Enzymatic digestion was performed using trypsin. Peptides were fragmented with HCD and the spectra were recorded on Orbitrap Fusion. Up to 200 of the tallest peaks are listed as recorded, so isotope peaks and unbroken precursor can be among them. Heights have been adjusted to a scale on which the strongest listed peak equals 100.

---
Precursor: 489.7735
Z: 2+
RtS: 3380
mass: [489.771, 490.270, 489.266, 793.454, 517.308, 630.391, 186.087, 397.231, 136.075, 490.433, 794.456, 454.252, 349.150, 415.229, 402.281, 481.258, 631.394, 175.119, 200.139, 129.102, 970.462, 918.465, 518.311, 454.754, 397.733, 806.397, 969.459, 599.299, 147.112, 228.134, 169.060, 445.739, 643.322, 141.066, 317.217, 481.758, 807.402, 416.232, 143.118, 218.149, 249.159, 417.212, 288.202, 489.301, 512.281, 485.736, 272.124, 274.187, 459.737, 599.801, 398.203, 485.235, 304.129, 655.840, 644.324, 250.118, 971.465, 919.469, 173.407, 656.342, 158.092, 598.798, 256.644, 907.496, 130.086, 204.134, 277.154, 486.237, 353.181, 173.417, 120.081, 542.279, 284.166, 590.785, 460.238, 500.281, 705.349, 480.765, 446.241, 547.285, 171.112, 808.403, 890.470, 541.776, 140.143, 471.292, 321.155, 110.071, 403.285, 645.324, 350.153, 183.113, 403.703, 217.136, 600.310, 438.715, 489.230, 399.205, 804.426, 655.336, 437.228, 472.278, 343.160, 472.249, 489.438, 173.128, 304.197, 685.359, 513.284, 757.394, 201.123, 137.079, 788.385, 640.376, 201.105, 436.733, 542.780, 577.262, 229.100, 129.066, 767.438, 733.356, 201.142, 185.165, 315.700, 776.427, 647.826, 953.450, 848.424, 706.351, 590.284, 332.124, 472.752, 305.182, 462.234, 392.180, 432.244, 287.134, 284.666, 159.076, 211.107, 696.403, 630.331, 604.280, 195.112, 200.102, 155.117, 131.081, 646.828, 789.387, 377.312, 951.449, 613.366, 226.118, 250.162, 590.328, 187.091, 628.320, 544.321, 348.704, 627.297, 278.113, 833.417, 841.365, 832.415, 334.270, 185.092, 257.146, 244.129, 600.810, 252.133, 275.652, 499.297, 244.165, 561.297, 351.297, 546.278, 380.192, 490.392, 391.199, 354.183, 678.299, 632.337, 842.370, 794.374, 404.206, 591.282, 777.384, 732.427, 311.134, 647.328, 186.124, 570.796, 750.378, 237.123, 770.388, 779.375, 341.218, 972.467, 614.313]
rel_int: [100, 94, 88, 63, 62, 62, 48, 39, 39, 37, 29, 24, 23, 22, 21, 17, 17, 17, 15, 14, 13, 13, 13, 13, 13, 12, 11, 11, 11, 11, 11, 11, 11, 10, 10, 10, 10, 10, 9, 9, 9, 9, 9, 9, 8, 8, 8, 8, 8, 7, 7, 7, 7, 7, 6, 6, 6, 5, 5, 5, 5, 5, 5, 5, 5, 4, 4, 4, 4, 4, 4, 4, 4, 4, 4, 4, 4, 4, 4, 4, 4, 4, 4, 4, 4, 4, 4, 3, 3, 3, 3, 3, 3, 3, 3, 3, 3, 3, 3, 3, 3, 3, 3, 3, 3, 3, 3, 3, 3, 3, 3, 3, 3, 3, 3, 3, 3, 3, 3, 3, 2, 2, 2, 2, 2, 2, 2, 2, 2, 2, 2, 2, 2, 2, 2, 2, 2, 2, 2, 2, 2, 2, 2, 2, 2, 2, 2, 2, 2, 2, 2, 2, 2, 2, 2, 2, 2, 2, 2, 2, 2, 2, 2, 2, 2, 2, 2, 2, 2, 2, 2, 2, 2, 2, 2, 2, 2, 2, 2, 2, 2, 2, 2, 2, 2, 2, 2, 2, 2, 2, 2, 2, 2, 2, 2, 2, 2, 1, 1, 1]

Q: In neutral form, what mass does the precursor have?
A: It comes to 977.532 Da, via (m/z − 1.00728) × 2.

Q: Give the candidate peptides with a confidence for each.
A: ANYIDKVR 0.90; ANYLDKVR 0.10

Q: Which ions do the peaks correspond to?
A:
y1: 175.119
y2: 274.187
y3: 402.281
y4: 517.308
y5: 630.391
y5²⁺: 315.700
y6: 793.454
y6²⁺: 397.231
y7: 907.496
y7²⁺: 454.252
b2: 186.087
b3: 349.150
b4: 462.234
b5: 577.262
b6: 705.349
b6²⁺: 353.181
b7: 804.426
y4-H2O: 499.297
y4-NH3: 500.281
y5-NH3: 613.366
y6-NH3: 776.427
y7-NH3: 890.470
y7-NH3²⁺: 445.739
b2-NH3: 169.060
b3-NH3: 332.124
a2: 158.092
a3: 321.155
prec-H2O²⁺: 480.765
prec-NH3²⁺: 481.258
prec²⁺: 489.771
int(DK): 244.129
int(YI-CO): 249.159
int(NY-CO): 250.118
int(YI): 277.154
int(NY): 278.113
int(NYI): 391.199
int(YID): 392.180
imm Y: 136.075
imm Y isotope: 137.079
b2 isotope: 187.091
int(YI-CO) isotope: 250.162
b3 isotope: 350.153
y6²⁺ isotope: 397.733
y3 isotope: 403.285
y7-NH3²⁺ isotope: 446.241
y7²⁺ isotope: 454.754
prec-NH3²⁺ isotope: 481.758
prec²⁺ isotope: 490.270
y4 isotope: 518.311
y5 isotope: 631.394
b6 isotope: 706.351
y6 isotope: 794.456

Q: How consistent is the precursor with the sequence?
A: The expected m/z is 489.7720, making the error +3.1 ppm.

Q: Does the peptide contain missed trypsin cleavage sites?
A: Count: 1. Location: after K6.

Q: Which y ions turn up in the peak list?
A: y1, y2, y3, y4, y5, y6 and y7.